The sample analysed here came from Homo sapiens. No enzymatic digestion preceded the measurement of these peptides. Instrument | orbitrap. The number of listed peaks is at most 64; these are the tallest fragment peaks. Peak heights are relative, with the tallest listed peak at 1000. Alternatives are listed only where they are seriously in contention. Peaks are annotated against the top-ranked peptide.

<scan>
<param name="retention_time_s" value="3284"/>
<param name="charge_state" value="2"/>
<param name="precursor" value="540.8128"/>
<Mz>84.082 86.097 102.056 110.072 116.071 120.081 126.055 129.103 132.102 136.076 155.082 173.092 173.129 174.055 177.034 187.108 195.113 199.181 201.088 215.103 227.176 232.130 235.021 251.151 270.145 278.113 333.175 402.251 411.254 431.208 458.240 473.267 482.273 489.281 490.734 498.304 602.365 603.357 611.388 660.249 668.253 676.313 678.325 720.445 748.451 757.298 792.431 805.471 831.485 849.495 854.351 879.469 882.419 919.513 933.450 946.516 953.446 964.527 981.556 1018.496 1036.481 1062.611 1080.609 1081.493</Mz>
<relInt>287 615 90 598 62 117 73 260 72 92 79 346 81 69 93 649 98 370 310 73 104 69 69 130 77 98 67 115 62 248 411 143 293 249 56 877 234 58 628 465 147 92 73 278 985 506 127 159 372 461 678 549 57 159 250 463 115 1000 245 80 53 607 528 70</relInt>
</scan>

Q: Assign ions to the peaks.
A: y2 = 232.130, y3 = 333.175, b4 = 498.304, b5 = 611.388, b6 = 748.451, b7 = 849.495, b8^2 = 482.273, y2-NH3 = 215.103, b7-H2O = 831.485, b8-NH3 = 946.516, b8-H2O^2 = 473.267, imm(L/I) = 86.097, imm(H) = 110.072

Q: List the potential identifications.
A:
1. RLIDLHTNV (confidence 99%)

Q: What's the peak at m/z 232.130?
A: Identity of m/z 232.130: y2 - the last 2 residues (NV), charge 1+.

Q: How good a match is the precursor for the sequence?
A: Theory gives m/z 540.8116; the error is then +2.1 ppm.